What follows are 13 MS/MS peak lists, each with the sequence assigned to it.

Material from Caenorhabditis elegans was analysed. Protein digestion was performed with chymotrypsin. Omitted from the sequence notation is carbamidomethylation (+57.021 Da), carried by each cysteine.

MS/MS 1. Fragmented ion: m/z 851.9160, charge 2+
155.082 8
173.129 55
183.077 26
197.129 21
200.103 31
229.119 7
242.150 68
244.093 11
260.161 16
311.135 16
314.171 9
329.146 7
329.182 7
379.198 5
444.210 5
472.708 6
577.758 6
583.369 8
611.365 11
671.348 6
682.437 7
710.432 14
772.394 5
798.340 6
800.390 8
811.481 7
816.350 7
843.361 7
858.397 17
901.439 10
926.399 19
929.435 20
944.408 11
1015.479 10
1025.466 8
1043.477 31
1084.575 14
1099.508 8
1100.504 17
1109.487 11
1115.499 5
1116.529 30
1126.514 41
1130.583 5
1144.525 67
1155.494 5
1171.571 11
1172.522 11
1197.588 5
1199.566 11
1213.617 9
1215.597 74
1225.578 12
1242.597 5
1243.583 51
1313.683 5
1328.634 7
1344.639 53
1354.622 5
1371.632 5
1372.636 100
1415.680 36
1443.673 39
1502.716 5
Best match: SLQDEERANTVEAQL 0.99
Calculated mass: 1701.8170 Da
Error: +0.3 ppm
Protein match: Tropomyosin isoforms a/b/d/f (lev-11, Q22866)
Measured neutral mass: 1701.817 Da
Peptide ends: one end was not made by the enzyme
Matched peaks:
- 173.129: a2
- 200.103: AQ internal
- 229.119: VE internal
- 242.150: y2-18
- 244.093: QD internal
- 260.161: y2
- 311.135: EAQ-18 internal
- 314.171: y3-17
- 329.146: EAQ internal
- 329.182: b3
- 444.210: b4
- 858.397: b7
- 901.439: a8
- 929.435: b8
- 1015.479: a9
- 1025.466: b9-18
- 1043.477: b9
- 1116.529: a10
- 1126.514: b10-18
- 1130.583: y10
- 1144.525: b10
- 1215.597: a11
- 1225.578: b11-18
- 1242.597: y11-17
- 1243.583: b11
- 1344.639: a12
- 1354.622: b12-18
- 1372.636: b12
- 1415.680: a13
- 1443.673: b13
- 1502.716: y13

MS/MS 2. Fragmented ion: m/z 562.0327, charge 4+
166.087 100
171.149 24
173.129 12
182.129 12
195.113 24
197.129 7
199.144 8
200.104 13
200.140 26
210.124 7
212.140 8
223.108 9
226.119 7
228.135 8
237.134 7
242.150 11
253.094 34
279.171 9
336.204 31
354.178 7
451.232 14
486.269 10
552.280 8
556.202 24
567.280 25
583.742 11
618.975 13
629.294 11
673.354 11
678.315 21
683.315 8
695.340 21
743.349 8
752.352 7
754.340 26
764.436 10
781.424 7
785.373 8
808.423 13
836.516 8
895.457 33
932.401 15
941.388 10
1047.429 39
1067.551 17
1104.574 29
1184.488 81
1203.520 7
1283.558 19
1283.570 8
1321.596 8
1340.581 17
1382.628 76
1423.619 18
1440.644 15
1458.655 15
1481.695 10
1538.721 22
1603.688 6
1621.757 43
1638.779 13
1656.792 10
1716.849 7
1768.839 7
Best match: VVHDTSDLRDEDVGTKAQLF 0.99
Calculated mass: 2244.1022 Da
Error: -0.2 ppm
Protein match: T-complex protein 1 subunit gamma (cct-3, Q9N4J8)
Measured neutral mass: 2244.102 Da
Peptide ends: one end was not made by the enzyme
Matched peaks:
- 166.087: y1
- 171.149: a2
- 199.144: b2
- 226.119: b4^2+
- 279.171: y2
- 336.204: b3
- 451.232: b4
- 552.280: b5
- 754.340: b7
- 764.436: y7
- 1382.628: b12
- 1481.695: b13
- 1538.721: b14
- 1621.757: b15-18

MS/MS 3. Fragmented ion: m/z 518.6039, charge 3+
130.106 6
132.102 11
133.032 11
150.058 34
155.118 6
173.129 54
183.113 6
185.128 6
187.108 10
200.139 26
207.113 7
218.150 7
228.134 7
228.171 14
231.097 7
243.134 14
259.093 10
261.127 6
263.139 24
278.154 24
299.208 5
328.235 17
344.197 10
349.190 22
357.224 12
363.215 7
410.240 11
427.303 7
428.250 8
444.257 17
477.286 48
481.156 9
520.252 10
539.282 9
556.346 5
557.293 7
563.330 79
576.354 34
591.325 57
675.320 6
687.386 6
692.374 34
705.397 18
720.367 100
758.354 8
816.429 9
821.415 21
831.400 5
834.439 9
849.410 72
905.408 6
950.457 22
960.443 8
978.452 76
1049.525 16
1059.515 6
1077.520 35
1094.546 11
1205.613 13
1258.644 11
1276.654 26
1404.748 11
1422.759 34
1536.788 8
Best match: SLRSFEEEVKAKM 0.99
Calculated mass: 1552.7919 Da
Error: -1.3 ppm
Protein match: Peptidase M24 domain-containing protein (CELE_W08E12.7, Q9N5B3)
Measured neutral mass: 1552.790 Da
Peptide ends: one end was not made by the enzyme
Matched peaks:
- 150.058: y1
- 173.129: a2
- 183.113: b2-18
- 200.139: KA internal
- 228.171: VK internal
- 231.097: EE-28 internal
- 259.093: EE internal
- 261.127: y2-17
- 278.154: y2
- 299.208: VKA internal
- 328.235: KAK internal
- 344.197: y6-18^2+
- 349.190: y3
- 357.224: b3
- 427.303: VKAK internal
- 428.250: EVKA internal
- 444.257: b4
- 477.286: y4
- 520.252: RSFE internal
- 563.330: a5
- 576.354: y5
- 591.325: b5
- 687.386: y6-18
- 692.374: a6
- 705.397: y6
- 720.367: b6
- 816.429: y7-18
- 821.415: a7
- 831.400: b7-18
- 834.439: y7
- 849.410: b7
- 950.457: a8
- 960.443: b8-18
- 978.452: b8
- 1049.525: a9
- 1059.515: b9-18
- 1077.520: b9
- 1205.613: b10
- 1258.644: b11-18
- 1276.654: b11
- 1404.748: b12

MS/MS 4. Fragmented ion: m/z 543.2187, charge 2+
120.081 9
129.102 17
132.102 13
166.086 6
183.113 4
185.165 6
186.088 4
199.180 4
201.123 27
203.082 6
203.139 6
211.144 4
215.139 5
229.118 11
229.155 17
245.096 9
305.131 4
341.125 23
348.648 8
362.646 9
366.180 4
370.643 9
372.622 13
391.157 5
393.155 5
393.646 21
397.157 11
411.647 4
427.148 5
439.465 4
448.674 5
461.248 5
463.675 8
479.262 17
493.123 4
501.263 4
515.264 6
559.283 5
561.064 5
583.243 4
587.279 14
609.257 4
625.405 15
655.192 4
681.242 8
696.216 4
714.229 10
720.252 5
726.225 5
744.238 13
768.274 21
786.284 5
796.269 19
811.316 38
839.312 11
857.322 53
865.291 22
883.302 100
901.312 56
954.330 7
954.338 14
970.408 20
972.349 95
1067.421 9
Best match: DLLGEDSDAL and a calcium ion in place of two protons (+37.947 Da), position not fixed by the fragments 0.90
Protein match: Pescadillo homolog (lpd-7, Q95Y89)
Measured neutral mass: 1084.423 Da
Matched peaks:
- 132.102: y1
- 201.123: a2
- 203.139: y2
- 229.118: b2
- 681.242: b6
- 726.225: y7-18
- 744.238: y7
- 768.274: b7
- 839.312: y8-18
- 857.322: y8
- 865.291: b8-18
- 883.302: b8
- 954.338: b9
- 970.408: y9

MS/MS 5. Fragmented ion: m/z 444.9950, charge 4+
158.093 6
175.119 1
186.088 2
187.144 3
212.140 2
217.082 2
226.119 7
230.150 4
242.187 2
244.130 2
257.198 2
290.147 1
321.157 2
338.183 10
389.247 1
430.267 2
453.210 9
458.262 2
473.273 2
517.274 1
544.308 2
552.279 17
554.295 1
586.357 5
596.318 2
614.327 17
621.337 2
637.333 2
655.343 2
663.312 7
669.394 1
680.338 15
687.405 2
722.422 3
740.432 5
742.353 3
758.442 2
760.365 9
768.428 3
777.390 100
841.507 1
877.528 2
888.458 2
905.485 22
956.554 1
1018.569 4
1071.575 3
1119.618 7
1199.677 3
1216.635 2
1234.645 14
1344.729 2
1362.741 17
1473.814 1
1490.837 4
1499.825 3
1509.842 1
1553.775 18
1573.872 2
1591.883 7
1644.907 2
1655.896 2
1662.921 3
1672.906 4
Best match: NATKKDTIKPQVDRY 0.99
Calculated mass: 1775.9530 Da
Error: -1.2 ppm
Protein match: Adenosylhomocysteinase (ahcy-1, P27604)
Measured neutral mass: 1775.951 Da
Peptide ends: one end was not made by the enzyme
Matched peaks:
- 158.093: a2
- 186.088: b2
- 212.140: TK-18 internal
- 217.082: DT internal
- 226.119: PQ internal
- 230.150: TK internal
- 242.187: IK internal
- 244.130: KD internal
- 257.198: KK internal
- 321.157: y2-17
- 338.183: y2
- 453.210: y3
- 458.262: KDTI internal
- 473.273: TKKD internal
- 552.279: y4
- 596.318: PQVDR internal
- 663.312: y5-17
- 680.338: y5
- 760.365: y6-17
- 777.390: y6
- 888.458: y7-17
- 905.485: y7
- 1018.569: y8
- 1119.618: y9
- 1216.635: y10-18
- 1234.645: y10
- 1344.729: y11-18
- 1362.741: y11
- 1473.814: y12-17
- 1490.837: y12
- 1573.872: y13-18
- 1591.883: y13
- 1644.907: y14-18
- 1662.921: y14

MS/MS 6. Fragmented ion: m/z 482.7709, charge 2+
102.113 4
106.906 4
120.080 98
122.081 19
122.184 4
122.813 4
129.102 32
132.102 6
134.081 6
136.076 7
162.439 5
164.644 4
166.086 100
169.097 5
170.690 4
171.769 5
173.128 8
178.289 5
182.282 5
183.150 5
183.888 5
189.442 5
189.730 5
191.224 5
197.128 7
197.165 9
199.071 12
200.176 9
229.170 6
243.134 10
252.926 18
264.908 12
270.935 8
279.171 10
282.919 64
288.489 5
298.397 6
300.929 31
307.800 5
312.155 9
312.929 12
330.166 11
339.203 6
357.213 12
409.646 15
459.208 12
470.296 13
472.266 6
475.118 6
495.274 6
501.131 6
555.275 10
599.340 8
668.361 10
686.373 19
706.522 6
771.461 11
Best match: KVEIESLF 0.99
Calculated mass: 963.5277 Da
Error: -0.5 ppm
Protein match: Heat shock 70 kDa protein C (hsp-3, P27420)
Measured neutral mass: 963.527 Da
Peptide ends: one end was not made by the enzyme
Matched peaks:
- 120.080: immonium F
- 166.086: y1
- 200.176: a2
- 279.171: y2
- 312.155: IES-18 internal
- 330.166: IES internal
- 339.203: b3-18
- 357.213: b3
- 459.208: EIES internal
- 470.296: b4
- 599.340: b5
- 668.361: b6-18
- 686.373: b6

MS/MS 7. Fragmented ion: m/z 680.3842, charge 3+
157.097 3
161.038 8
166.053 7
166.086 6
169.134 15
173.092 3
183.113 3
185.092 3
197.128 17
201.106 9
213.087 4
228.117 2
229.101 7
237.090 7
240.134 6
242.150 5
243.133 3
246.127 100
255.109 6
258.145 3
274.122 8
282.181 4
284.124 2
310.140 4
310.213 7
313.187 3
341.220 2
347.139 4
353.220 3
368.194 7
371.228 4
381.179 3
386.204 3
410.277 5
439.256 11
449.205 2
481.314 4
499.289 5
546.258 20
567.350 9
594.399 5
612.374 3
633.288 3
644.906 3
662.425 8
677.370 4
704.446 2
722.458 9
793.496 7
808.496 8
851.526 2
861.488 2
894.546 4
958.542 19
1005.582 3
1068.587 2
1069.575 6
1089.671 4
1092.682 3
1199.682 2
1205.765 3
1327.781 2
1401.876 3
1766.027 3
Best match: CIPVIEKIQPALKAIQAM(ox) 0.90
Calculated mass: 2038.1319 Da
Error: -0.5 ppm
Protein match: ATP-dependent RNA helicase cgh-1 (cgh-1, Q95YF3)
Measured neutral mass: 2038.131 Da
Peptide ends: one end was not made by the enzyme
Matched peaks:
- 166.053: y1
- 173.092: y2-64
- 237.090: y2
- 246.127: a2
- 274.122: b2
- 282.181: PAL internal
- 310.213: IPV internal
- 313.187: AIQ internal
- 347.139: y3-18
- 353.220: IEK-18 internal
- 371.228: IEK internal
- 410.277: PALK internal
- 439.256: PVIE internal
- 481.314: PALKA internal
- 499.289: EKIQ internal
- 567.350: PVIEK internal
- 594.399: PALKAI internal
- 677.370: y6
- 861.488: y8
- 894.546: y9-64
- 958.542: y9
- 1069.575: y10-17
- 1199.682: y11
- 1327.781: y12
- 1766.027: y16

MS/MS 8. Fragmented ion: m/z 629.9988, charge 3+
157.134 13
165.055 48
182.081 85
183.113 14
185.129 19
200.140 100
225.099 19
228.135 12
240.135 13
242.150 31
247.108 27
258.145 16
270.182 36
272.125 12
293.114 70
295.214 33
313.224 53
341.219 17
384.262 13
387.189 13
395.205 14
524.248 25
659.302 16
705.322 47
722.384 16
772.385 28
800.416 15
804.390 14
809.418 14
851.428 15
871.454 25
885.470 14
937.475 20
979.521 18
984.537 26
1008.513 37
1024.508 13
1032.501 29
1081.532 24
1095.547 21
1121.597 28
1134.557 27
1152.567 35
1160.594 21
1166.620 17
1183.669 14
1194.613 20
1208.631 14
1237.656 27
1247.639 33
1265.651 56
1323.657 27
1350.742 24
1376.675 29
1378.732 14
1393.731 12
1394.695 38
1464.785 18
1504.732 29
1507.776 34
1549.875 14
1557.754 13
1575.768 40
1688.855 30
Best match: AKIAGASEKDIVHSGLEY 0.99
Calculated mass: 1886.9738 Da
Error: +0.4 ppm
Protein match: Glutamate dehydrogenase (gdh-1, Q23621)
Measured neutral mass: 1886.975 Da
Peptide ends: one end was not made by the enzyme
Matched peaks:
- 182.081: y1
- 183.113: b2-17
- 200.140: b2
- 240.135: SGL-18 internal
- 242.150: IAG internal
- 258.145: SGL internal
- 293.114: y2-18
- 295.214: b3-18
- 313.224: b3
- 384.262: b4
- 387.189: SGLE internal
- 395.205: HSGL internal
- 705.322: y6
- 804.390: y7
- 1032.501: y9
- 1160.594: y10
- 1183.669: b12
- 1376.675: y12
- 1464.785: b15
- 1504.732: y14
- 1557.754: y15-18
- 1575.768: y15
- 1688.855: y16

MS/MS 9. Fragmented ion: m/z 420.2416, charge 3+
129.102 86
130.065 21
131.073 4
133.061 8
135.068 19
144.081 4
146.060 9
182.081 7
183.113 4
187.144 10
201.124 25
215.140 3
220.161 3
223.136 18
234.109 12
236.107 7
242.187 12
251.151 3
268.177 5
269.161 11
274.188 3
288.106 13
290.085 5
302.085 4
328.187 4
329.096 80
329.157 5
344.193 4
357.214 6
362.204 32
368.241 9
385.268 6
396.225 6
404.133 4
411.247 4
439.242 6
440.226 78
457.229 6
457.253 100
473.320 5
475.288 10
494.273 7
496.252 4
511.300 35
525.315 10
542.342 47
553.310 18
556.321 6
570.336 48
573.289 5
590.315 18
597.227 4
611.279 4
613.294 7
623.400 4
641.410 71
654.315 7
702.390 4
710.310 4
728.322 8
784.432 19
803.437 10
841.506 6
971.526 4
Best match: KRGDLVDIKTN 0.99
Calculated mass: 1257.7041 Da
Error: -0.9 ppm
Protein match: Large ribosomal subunit protein eL21 (rpl-21, P34334)
Measured neutral mass: 1257.703 Da
Peptide ends: one end was not made by the enzyme
Matched peaks:
- 133.061: y1
- 234.109: y2
- 268.177: b2-17
- 328.187: DLV internal
- 329.157: RGD internal
- 344.193: y3-18
- 357.214: DIK internal
- 362.204: y3
- 439.242: b4-18
- 440.226: b4-17
- 457.253: b4
- 475.288: y4
- 542.342: a5
- 553.310: b5-17
- 570.336: b5
- 573.289: y5-17
- 590.315: y5
- 784.432: b7

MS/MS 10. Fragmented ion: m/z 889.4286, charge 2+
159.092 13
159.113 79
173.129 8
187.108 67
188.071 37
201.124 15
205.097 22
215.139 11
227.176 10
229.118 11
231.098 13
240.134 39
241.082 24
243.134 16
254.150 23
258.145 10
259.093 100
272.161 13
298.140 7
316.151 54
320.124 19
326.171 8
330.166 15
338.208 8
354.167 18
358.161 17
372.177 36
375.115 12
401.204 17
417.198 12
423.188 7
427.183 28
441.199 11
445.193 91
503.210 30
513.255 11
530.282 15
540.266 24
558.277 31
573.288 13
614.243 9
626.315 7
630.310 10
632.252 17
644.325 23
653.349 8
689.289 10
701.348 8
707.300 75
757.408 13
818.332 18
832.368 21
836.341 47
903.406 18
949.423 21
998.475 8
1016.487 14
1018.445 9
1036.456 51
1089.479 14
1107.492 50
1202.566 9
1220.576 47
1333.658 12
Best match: SVEEILASLEKDGSDW 0.99
Calculated mass: 1776.8418 Da
Error: +0.5 ppm
Protein match: 3-hydroxyisobutyryl-CoA hydrolase, mitochondrial (hach-1, Q19278)
Measured neutral mass: 1776.843 Da
Peptide ends: one end was not made by the enzyme
Matched peaks:
- 159.092: immonium W
- 159.113: a2
- 173.129: SL-28 internal
- 187.108: b2
- 201.124: SL internal
- 205.097: y1
- 215.139: EI-28 internal
- 227.176: IL internal
- 229.118: VE internal
- 231.098: EE-28 internal
- 240.134: EK-18 internal
- 241.082: EE-18 internal
- 243.134: EI internal
- 254.150: LAS-18 internal
- 258.145: EK internal
- 259.093: EE internal
- 272.161: LAS internal
- 298.140: b3-18
- 316.151: b3
- 320.124: y2
- 330.166: SLE internal
- 354.167: EEI-18 internal
- 358.161: VEE internal
- 372.177: EEI internal
- 375.115: DGSD internal
- 401.204: ASLE internal
- 417.198: a4
- 427.183: b4-18
- 445.193: b4
- 530.282: a5
- 540.266: b5-18
- 558.277: b5
- 653.349: b6-18
- 689.289: y6-18
- 707.300: y6
- 818.332: y7-18
- 836.341: y7
- 949.423: y8
- 1018.445: y9-18
- 1036.456: y9
- 1089.479: y10-18
- 1107.492: y10
- 1202.566: y11-18
- 1220.576: y11
- 1333.658: y12

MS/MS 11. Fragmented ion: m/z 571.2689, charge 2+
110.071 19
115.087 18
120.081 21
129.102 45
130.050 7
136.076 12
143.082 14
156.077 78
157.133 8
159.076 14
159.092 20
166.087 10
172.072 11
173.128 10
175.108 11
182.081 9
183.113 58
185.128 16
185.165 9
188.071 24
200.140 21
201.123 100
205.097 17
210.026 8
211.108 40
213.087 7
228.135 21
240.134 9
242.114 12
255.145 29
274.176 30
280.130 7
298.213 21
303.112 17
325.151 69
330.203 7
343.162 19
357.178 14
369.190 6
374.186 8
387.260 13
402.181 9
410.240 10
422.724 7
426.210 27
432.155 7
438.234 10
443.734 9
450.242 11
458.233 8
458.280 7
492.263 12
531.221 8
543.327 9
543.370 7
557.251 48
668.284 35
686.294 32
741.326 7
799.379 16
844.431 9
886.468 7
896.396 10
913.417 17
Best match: EVNLEMGNVH 0.99
Calculated mass: 1140.5234 Da
Error: -0.1 ppm
Protein match: Atypical kinase coq-8, mitochondrial (coq-8, Q18486)
Measured neutral mass: 1140.523 Da
Peptide ends: one end was not made by the enzyme
Matched peaks:
- 110.071: immonium H
- 156.077: y1
- 172.072: GN internal
- 200.140: NL-28 internal
- 201.123: a2
- 211.108: b2-18
- 228.135: NL internal
- 255.145: y2
- 303.112: MGN internal
- 325.151: b3-18
- 343.162: b3
- 357.178: NLE internal
- 369.190: y3
- 402.181: MGNV internal
- 426.210: y4
- 432.155: EMGN internal
- 438.234: b4-18
- 557.251: y5
- 668.284: y6-18
- 686.294: y6
- 799.379: y7
- 896.396: y8-17
- 913.417: y8

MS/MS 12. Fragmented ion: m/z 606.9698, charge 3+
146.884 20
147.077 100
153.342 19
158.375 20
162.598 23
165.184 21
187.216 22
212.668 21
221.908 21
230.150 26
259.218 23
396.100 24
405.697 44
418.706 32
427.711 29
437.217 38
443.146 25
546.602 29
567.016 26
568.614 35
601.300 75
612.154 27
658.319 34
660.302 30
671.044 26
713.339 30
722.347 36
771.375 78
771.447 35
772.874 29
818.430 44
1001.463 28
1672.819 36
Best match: ENRENKTEGEKQTKQ 0.90
Calculated mass: 1817.8868 Da
Error: +0.4 ppm
Protein match: SURF6 homolog gldi-11 (gldi-11, Q23525)
Measured neutral mass: 1817.888 Da
Peptide ends: one end was not made by the enzyme
Matched peaks:
- 147.077: y1
- 230.150: KT internal
- 427.711: b7-18^2+
- 601.300: parent-17^3+
- 658.319: b11^2+
- 713.339: b12-18^2+
- 722.347: b12^2+
- 771.375: b6
- 772.874: b13^2+
- 818.430: y7
- 1001.463: b8
- 1672.819: b14

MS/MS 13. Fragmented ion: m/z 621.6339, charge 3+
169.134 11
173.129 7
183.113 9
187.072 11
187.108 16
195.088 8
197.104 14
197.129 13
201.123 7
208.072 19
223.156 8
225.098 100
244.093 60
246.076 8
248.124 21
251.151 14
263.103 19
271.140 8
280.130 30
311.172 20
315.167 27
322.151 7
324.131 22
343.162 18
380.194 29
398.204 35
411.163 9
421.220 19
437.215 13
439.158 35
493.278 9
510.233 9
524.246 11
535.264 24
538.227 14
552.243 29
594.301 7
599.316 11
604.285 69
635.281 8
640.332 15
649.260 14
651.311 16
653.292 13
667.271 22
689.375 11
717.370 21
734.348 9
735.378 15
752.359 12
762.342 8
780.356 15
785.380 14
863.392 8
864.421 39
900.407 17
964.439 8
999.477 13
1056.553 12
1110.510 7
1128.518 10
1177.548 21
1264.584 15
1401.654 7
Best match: SHPVNSIEVDGEHITTQ 0.99
Calculated mass: 1861.8806 Da
Error: -0.4 ppm
Protein match: Propionyl-CoA carboxylase alpha chain, mitochondrial (pcca-1, Q19842)
Measured neutral mass: 1861.880 Da
Peptide ends: one end was not made by the enzyme
Matched peaks:
- 197.104: a2
- 225.098: b2
- 248.124: y2
- 311.172: PVN internal
- 315.167: NSI internal
- 322.151: b3
- 324.131: GEH internal
- 380.194: EHI internal
- 398.204: PVNS internal
- 421.220: b4
- 437.215: GEHI internal
- 439.158: DGEH internal
- 535.264: b5
- 599.316: y5
- 604.285: b6-18
- 640.332: PVNSIE internal
- 717.370: b7-18
- 735.378: b7
- 785.380: y7
- 864.421: b8
- 900.407: y8
- 999.477: y9
- 1110.510: y10-18
- 1128.518: y10
- 1264.584: b12
- 1401.654: b13